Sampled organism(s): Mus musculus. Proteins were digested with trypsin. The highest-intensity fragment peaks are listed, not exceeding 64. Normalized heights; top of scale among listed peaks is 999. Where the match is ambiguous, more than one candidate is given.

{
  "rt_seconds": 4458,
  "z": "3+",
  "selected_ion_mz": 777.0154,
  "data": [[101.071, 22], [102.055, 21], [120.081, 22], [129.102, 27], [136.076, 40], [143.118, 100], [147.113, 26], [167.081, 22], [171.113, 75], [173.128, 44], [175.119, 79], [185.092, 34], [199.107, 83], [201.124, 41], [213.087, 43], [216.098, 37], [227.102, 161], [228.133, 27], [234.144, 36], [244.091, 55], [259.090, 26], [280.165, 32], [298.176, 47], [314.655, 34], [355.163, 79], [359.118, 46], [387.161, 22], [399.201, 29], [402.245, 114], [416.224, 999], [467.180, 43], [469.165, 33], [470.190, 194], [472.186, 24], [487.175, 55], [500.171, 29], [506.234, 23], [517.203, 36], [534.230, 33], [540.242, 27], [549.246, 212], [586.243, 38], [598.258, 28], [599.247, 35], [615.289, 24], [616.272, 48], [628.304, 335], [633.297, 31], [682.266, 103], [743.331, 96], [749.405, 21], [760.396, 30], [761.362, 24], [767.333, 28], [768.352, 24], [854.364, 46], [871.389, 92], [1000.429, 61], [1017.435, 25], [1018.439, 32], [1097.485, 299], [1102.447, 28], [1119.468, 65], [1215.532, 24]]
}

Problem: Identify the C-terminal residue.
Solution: R, arginine.

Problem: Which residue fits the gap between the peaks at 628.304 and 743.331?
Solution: The spacing of 115.027 matches aspartate (D), whose residue mass is 115.027.

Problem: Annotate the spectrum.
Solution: 175.119 [y1], 416.224 [y4], 628.304 [y6], 314.655 [y6++], 743.331 [y7], 871.389 [y8], 1000.429 [y9], 1097.485 [y10], 549.246 [y10++], 216.098 [b2], 387.161 [b4], 534.230 [b5], 633.297 [b6], 761.362 [b7], 1119.468 [b10], 399.201 [y4-NH3], 854.364 [y8-NH3], 540.242 [y10-H2O++], 517.203 [b5-NH3], 615.289 [b6-H2O], 616.272 [b6-NH3], 1102.447 [b10-NH3], 1215.532 [b11-NH3], 506.234 [a5], 185.092 [DP-CO internal], 199.107 [PE-CO internal], 213.087 [DP internal], 227.102 [PE internal], 228.133 [VQ internal], 244.091 [NE internal], 355.163 [PEQ internal], 359.118 [NED internal], 470.190 [PEQD internal], 487.175 [QNED internal], 682.266 [PEQDPD internal], 101.071 [immonium Q], 102.055 [immonium E], 120.081 [immonium F]

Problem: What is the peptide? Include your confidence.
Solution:
1. TNNGFVQNEDIPEQDPDPGSR - 0.99

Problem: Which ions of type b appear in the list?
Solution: b2, b4, b5, b6, b7 and b10.

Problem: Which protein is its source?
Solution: Amino acid transporter heavy chain SLC3A1 (Slc3a1, Q91WV7), residues 20 to 40.

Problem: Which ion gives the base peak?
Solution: You are looking at y4 at m/z 416.224, which corresponds to the last 4 residues (PGSR), charge 1+.